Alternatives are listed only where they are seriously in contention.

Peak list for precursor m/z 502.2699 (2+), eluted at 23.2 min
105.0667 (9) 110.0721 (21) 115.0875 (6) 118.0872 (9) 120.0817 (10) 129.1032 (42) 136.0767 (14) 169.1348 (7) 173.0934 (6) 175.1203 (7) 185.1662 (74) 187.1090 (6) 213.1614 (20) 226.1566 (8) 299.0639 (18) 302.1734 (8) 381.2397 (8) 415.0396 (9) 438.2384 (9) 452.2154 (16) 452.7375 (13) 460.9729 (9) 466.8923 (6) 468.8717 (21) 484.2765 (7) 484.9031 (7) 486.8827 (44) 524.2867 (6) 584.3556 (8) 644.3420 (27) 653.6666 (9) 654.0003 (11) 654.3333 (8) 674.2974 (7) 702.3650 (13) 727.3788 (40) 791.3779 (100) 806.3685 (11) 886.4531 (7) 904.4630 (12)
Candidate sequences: {"VIM(+15.99)DRAPSV": "almost certain"}
Modified residues: oxidation on M3
Monoisotopic mass: 1002.5168 Da
Cleavages seen: 5 of 8
From protein: Zinc finger protein 106 (ZNF106, Q9H2Y7)
Position in protein: 865-873
Taxon: Homo sapiens
Labelled peaks: 791.3779 -> y7, 185.1662 -> a2, 727.3788 -> y7-CH4SO, 644.3420 -> y6, 213.1614 -> b2, 452.7375 -> y8²⁺, 702.3650 -> b6, 904.4630 -> y8, 118.0872 -> y1, 302.1734 -> y3, 886.4531 -> b8, 187.1090 -> y2-H2O

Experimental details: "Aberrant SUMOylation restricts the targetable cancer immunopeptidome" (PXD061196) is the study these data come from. Material from Homo sapiens was analysed. Conditions of this sample: strain: Karpas-1106P; material: cells (cell line); health: primary mediastinal large B-cell lymphoma; extract: HLA class-I bound peptides (W6/32 immunopurification). Proteolytic digestion was not part of the sample preparation. Spectra from Q Exactive, fragmentation method HCD.